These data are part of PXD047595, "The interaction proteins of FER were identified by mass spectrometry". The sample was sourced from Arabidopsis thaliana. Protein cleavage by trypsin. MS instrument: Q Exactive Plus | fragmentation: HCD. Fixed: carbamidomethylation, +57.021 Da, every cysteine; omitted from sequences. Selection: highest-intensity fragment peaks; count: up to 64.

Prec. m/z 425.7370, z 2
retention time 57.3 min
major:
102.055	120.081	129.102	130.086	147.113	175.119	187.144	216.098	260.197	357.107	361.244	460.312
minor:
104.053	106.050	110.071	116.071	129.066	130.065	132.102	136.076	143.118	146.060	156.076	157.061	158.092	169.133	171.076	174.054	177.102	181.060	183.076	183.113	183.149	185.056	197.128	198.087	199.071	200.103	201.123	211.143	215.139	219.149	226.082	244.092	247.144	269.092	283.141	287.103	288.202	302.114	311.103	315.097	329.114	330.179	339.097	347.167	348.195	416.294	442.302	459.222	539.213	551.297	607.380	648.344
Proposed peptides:
  NEFVTLK, tentative
  NEFVTIK, tentative
Precursor neutral mass: 849.459 Da
Fragment ions for the leading candidate: immonium E 102.055 | immonium F 120.081 | y1-H2O 129.102 | y1-NH3 130.086 | y1 147.113 | a2 216.098 | b2-H2O 226.082 | b2 244.092 | y2 260.197 | y3 361.244 | y4-H2O 442.302 | y4 460.312 | y5 607.380